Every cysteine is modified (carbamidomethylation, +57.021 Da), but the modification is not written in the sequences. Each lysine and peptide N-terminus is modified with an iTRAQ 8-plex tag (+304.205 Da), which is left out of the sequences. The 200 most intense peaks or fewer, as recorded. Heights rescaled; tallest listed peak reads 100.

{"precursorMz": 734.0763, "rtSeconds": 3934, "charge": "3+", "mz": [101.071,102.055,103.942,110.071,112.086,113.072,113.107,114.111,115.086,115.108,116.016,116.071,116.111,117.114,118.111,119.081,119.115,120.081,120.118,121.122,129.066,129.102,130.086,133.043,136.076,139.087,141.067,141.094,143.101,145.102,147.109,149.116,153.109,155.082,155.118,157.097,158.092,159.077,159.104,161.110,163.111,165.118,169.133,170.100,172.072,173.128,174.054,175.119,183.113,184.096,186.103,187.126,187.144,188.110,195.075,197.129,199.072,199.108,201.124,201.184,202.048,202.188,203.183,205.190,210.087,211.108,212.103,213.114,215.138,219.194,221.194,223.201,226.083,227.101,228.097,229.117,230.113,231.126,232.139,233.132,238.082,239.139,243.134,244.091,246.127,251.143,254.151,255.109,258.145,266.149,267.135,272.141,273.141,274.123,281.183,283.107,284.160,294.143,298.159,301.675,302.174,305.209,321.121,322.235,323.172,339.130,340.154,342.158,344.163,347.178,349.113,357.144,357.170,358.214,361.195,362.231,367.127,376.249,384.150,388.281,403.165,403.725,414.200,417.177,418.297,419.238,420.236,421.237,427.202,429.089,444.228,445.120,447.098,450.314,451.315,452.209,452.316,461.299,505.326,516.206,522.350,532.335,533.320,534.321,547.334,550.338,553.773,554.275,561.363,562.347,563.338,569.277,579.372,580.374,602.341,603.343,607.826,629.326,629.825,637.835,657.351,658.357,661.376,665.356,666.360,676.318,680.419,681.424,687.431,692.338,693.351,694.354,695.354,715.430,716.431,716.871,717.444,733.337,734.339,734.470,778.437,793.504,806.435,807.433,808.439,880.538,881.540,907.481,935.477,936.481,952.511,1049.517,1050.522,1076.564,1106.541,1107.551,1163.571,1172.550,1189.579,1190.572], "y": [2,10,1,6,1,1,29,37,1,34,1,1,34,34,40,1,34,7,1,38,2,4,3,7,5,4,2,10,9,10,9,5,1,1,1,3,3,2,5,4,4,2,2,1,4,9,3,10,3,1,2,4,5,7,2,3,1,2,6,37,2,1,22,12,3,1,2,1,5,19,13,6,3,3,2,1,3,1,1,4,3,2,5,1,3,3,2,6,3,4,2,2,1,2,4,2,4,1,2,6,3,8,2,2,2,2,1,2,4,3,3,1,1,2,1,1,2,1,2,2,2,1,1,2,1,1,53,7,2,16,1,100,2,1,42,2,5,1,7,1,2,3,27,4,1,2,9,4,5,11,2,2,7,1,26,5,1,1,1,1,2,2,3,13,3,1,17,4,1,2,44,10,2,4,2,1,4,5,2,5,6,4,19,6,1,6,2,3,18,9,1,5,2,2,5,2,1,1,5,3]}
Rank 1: DLCLENGTLSLTQK
Confidence: almost certain
Modifications: only the fixed ones; Chemical formula: C80[13C]14H162N24[15N]2O31S; Intensity explained: 51%; Protein: DNA (cytosine-5)-methyltransferase 1 (Dnmt1, Q9Z330); Protein positions: 89-102; Observed mass: 2199.207 Da
What each peak is: [(451.315, "y1"), (579.372, "y2"), (680.419, "y3"), (793.504, "y4"), (880.538, "y5"), (420.236, "b1"), (533.320, "b2"), (693.351, "b3"), (806.435, "b4"), (935.477, "b5"), (1049.517, "b6"), (1106.541, "b7"), (561.363, "y2-H2O"), (562.347, "y2-NH3"), (1189.579, "b8-H2O"), (505.326, "a2"), (665.356, "a3"), (778.437, "a4"), (907.481, "a5"), (284.160, "int TLS-H2O"), (302.174, "int TLS"), (357.170, "int LEN"), (403.165, "int CLE"), (414.200, "int LENG"), (101.071, "immonium Q"), (102.055, "immonium E"), (133.043, "immonium C(cam)"), (305.209, "cleaved tag"), (113.107, "tag reporter"), (114.111, "tag reporter"), (115.108, "tag reporter"), (116.111, "tag reporter"), (117.114, "tag reporter"), (118.111, "tag reporter"), (119.115, "tag reporter"), (120.118, "tag reporter"), (121.122, "tag reporter"), (421.237, "b1 isotope"), (452.316, "y1 isotope"), (534.321, "b2 isotope"), (580.374, "y2 isotope"), (666.360, "a3 isotope"), (681.424, "y3 isotope"), (694.354, "b3 isotope"), (695.354, "b3 2nd isotope"), (807.433, "b4 isotope"), (808.439, "b4 2nd isotope"), (881.540, "y5 isotope"), (936.481, "b5 isotope"), (1050.522, "b6 isotope"), (1107.551, "b7 isotope"), (1190.572, "b8-H2O isotope")]

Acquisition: The sample was taken from Rattus rattus. Recorded for this sample: material: INS-1E insulinoma cells; strain: INS-1E. Digestion enzyme: trypsin. Fragmentation was carried out by HCD, with LTQ Orbitrap Velos as the instrument.